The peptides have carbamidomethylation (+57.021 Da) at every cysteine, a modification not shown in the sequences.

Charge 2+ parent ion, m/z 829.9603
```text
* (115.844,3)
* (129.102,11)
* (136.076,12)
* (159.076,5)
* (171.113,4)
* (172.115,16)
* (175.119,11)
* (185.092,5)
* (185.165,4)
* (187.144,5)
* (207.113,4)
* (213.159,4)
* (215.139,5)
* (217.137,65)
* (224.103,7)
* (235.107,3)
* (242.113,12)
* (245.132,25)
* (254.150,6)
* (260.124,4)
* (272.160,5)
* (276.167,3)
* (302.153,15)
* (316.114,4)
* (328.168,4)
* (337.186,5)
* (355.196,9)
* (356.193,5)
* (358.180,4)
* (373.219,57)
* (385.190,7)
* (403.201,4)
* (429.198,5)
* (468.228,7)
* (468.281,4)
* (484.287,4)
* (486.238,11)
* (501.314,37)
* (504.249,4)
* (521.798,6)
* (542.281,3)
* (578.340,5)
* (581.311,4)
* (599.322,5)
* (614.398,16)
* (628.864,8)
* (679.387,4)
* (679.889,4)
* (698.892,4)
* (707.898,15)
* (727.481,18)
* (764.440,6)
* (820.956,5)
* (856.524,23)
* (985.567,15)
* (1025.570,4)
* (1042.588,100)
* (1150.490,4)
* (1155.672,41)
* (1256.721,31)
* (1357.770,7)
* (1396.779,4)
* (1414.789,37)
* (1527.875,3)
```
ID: MLGTTLGEELIKPTR
Est. probability: 99%
Modifications: none; Formula: C72H127N19O23S; Calculated mass: 1657.9073 Da; Backbone bonds with an ion: 14 of 14; Organism: Acetivibrio thermocellus; Observed mass: 1657.906 Da; Residues the ladder does not order: none
Annotation:
```text
* (115.844,3) [none]
* (129.102,11) [none]
* (136.076,12) [none]
* (159.076,5) [int(GT)]
* (171.113,4) [int(LG)]
* (172.115,16) [none]
* (175.119,11) [y1]
* (185.092,5) [none]
* (185.165,4) [none]
* (187.144,5) [int(TL-28)]
* (207.113,4) [none]
* (213.159,4) [none]
* (215.139,5) [int(TL)]
* (217.137,65) [a2]
* (224.103,7) [none]
* (235.107,3) [none]
* (242.113,12) [int(GTT-18)]
* (245.132,25) [b2]
* (254.150,6) [int(LGT-18)]
* (260.124,4) [int(GTT)]
* (272.160,5) [int(LGT)]
* (276.167,3) [y2]
* (302.153,15) [b3]
* (316.114,4) [int(GEE)]
* (328.168,4) [none]
* (337.186,5) [none]
* (355.196,9) [none]
* (356.193,5) [y3-17]
* (358.180,4) [none]
* (373.219,57) [y3]
* (385.190,7) [b4-18]
* (403.201,4) [b4]
* (429.198,5) [int(LGEE)]
* (468.228,7) [none]
* (468.281,4) [none]
* (484.287,4) [y4-17]
* (486.238,11) [b5-18]
* (501.314,37) [y4]
* (504.249,4) [b5]
* (521.798,6) [y9(2+)]
* (542.281,3) [none]
* (578.340,5) [y10(2+)]
* (581.311,4) [none]
* (599.322,5) [b6-18]
* (614.398,16) [y5]
* (628.864,8) [y11(2+)]
* (679.387,4) [y12(2+)]
* (679.889,4) [y12(2+) M+1]
* (698.892,4) [y13-18(2+)]
* (707.898,15) [y13(2+)]
* (727.481,18) [y6]
* (764.440,6) [y14(2+)]
* (820.956,5) [precursor-18(2+)]
* (856.524,23) [y7]
* (985.567,15) [y8]
* (1025.570,4) [y9-17]
* (1042.588,100) [y9]
* (1150.490,4) [none]
* (1155.672,41) [y10]
* (1256.721,31) [y11]
* (1357.770,7) [y12]
* (1396.779,4) [y13-18]
* (1414.789,37) [y13]
* (1527.875,3) [y14]
```

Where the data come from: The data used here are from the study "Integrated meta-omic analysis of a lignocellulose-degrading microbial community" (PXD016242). The sample: organism: SEM1b microbial consortium (Ruminiclostridium thermocellum, Coprothermobacter proteolyticus, Methanothermobacter thermautotrophicus and others); material: cells from culture; medium: spruce cellulose medium; time: 13 h. The proteins had been digested by trypsin. Mass spectrometer Q Exactive, fragmentation HCD.